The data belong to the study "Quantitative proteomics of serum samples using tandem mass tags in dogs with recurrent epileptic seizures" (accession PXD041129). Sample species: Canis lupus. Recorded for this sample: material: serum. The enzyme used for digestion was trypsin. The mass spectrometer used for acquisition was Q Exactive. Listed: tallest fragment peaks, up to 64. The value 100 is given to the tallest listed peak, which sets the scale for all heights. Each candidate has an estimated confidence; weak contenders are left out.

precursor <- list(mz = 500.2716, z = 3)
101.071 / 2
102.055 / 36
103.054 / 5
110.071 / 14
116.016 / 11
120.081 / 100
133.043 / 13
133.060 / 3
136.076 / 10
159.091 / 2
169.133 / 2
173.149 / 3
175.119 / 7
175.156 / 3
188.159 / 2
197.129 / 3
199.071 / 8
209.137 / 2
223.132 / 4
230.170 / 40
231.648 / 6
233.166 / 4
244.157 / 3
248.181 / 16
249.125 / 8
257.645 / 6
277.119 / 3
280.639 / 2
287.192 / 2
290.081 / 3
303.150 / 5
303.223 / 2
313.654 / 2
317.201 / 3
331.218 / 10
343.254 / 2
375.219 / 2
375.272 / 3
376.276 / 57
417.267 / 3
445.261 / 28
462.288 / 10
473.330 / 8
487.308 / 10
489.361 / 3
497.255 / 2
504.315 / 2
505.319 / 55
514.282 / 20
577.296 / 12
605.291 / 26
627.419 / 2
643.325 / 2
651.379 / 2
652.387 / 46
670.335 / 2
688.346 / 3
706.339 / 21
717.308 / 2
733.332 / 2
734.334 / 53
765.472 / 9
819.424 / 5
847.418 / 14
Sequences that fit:
1. [TMT6plex]-TNC[Carbamidomethyl]ELFEK[TMT6plex]	99%
Elemental formula: C60[13C]8H109N13[15N]2O20S | Intensity explained: 74% | Protein match: Albumin (ALB, P49822) | Location: 414-421
Annotation: 102.06 [imm. E] | 120.08 [imm. F] | 133.04 [imm. C(cam)] | 230.17 [tag ion] | 244.16 [y2-H2O++] | 249.13 [internal FE-CO] | 277.12 [internal FE] | 290.08 [internal C[Carbamidomethyl]E] | 303.22 [a1] | 331.22 [b1] | 376.28 [y1] | 417.27 [a2] | 445.26 [b2] | 487.31 [y2-H2O] | 505.32 [y2] | 577.30 [a3] | 605.29 [b3] | 652.39 [y3] | 706.34 [a4] | 717.31 [b4-NH3] | 734.33 [b4] | 765.47 [y4] | 819.42 [a5] | 847.42 [b5]